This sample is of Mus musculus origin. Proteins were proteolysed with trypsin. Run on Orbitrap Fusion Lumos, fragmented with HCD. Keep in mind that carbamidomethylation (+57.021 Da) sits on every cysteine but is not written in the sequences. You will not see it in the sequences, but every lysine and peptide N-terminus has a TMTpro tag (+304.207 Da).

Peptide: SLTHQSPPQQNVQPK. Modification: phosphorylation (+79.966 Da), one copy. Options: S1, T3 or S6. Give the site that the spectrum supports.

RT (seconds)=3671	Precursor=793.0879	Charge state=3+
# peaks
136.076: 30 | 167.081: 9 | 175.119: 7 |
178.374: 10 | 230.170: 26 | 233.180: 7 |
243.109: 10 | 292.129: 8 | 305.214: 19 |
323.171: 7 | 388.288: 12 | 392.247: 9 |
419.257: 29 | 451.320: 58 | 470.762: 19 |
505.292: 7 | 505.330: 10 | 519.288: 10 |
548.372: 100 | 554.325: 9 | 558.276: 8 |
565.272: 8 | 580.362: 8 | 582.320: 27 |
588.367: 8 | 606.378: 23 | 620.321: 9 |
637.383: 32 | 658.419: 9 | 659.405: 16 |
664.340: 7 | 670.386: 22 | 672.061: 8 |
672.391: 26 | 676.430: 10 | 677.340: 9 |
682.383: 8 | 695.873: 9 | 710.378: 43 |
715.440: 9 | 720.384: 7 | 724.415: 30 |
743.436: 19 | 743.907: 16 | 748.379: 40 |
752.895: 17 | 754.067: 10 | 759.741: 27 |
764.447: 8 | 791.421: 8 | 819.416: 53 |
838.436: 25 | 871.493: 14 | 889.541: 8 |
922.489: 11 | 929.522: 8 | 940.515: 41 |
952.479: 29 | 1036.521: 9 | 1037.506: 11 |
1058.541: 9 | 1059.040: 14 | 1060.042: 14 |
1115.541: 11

The assignment to S6 agrees with b3 at 606.378, b4 at 743.436 and b5 at 871.493, while the assignment to T3 does not. b3 at 606.378, b4 at 743.436 and b5 at 871.493: consistent with S6, not with S1. The modification sits at S6, so the peptide is SLTHQS(ph)PPQQNVQPK.

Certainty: almost certain
Peak labels:
ion	m/z
intact tag	305.214
int(PPQ)	323.171
b1	392.247
y1	451.320
b6-H3PO4++	470.762
b2	505.330
b7-H3PO4++	519.288
y2	548.372
int(PPQQN)	565.272
b3-H2O	588.367
b3	606.378
y3-H2O	658.419
y3-NH3	659.405
int(PPQQNV)	664.340
y9++	670.386
y3	676.430
b10-H3PO4++	695.873
a4	715.440
b4	743.436
b11-H3PO4++	752.895
b5	871.493
y5	889.541
b6-H3PO4	940.515